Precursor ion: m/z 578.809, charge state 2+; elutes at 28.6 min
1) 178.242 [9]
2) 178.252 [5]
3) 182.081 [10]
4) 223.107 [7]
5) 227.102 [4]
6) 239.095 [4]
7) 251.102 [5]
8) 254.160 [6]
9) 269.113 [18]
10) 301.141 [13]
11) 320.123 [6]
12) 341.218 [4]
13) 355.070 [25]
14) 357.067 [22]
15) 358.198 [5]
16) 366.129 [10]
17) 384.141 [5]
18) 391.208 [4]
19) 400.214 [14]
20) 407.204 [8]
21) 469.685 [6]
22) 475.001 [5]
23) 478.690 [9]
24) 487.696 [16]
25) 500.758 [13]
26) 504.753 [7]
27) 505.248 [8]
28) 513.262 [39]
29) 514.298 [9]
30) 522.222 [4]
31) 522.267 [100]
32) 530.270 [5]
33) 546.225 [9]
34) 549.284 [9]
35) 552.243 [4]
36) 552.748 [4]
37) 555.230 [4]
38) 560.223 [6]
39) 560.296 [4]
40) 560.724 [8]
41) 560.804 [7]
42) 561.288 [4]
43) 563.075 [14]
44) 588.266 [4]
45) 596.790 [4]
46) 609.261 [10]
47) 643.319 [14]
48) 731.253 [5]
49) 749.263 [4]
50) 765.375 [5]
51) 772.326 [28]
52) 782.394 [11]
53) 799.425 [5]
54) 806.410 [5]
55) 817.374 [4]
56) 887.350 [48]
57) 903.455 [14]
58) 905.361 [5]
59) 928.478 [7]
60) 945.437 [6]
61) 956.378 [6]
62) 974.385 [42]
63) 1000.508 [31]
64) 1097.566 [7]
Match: RPPYERPEL [99%]
Elemental formula: C52H81N15O15
Theoretical neutral mass: 1155.6037 Da
Intensity explained: 24%
Organism: Homo sapiens
Ions assigned: b2 (254.16), y3 (358.20), b6-H2O 2+ (391.21), b6 2+ (400.21), y8 2+ (500.76), b8-NH3 2+ (504.75), b8 2+ (513.26), y4 (514.30), b5 (643.32), b6-NH3 (782.39), b6 (799.43), y6 (806.41), y7 (903.46), y8 (1000.51)

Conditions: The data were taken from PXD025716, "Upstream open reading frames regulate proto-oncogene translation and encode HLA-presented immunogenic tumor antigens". Species sampled: Homo sapiens. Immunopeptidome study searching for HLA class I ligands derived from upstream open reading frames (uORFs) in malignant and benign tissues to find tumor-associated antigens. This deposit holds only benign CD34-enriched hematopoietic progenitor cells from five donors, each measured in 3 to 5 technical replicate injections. Experimental condition: material: CD34-enriched hematopoietic progenitor cells from mobilized blood; clinical group: benign (no hematological malignancy); extract: HLA class I peptides (W6/32 immunoaffinity); method: nano-LC-MS/MS, Orbitrap Fusion Lumos, CID, positive. No protease was added before measurement. For these spectra the fragmentation method was CID.